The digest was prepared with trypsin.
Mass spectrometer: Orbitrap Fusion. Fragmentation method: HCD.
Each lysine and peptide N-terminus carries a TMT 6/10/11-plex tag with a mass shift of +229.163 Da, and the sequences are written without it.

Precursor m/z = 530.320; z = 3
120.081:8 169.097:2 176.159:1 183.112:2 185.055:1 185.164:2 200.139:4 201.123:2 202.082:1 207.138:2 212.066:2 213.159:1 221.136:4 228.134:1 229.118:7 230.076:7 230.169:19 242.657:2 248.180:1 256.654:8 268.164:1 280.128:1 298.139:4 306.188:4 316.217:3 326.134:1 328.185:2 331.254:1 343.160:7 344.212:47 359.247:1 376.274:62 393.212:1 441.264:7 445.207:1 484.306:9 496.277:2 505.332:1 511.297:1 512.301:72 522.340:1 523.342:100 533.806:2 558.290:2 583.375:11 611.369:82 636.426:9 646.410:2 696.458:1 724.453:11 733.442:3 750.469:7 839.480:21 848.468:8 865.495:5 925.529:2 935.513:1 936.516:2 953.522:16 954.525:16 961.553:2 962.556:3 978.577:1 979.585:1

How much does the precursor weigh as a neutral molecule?
The expression (m/z − 1.00728) × 3 evaluates to 1587.938 Da.

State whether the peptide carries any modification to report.
No, there is none to report.

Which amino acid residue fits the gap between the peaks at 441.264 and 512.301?
A gap of 71.037 fits alanine (A), residue mass 71.037.

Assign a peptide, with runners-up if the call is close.
NPAVLDNLFK [99%]

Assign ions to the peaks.
y1 376.27
y2 523.34
y3 636.43
y4 750.47
y5 865.50
y6 978.58
b1 344.21
b2 441.26
b3 512.30
b4 611.37
b5 724.45
b6 839.48
b7 953.52
y1-NH3 359.25
y2-H2O 505.33
y4-NH3 733.44
y5-NH3 848.47
y6-NH3 961.55
b7-H2O 935.51
a1 316.22
a3 484.31
a4 583.38
a5 696.46
a7 925.53
int(PA) 169.10
int(VL-CO) 185.16
int(NL-CO) 200.14
int(LD-CO) 201.12
int(DN-CO) 202.08
int(VL) 213.16
int(NL) 228.13
int(LD) 229.12
int(DN) 230.08
int(PAV) 268.16
int(VLD) 328.19
int(LDN) 343.16
int(PAVLD) 496.28
imm(F) 120.08
tag ion 230.17
b7 M+1 954.53
y6 M+1 979.59

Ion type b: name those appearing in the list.
b1, b2, b3, b4, b5, b6 and b7.

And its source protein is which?
RNA polymerase II-associated protein 3 (spag, Q86PC1), residues 520 to 529.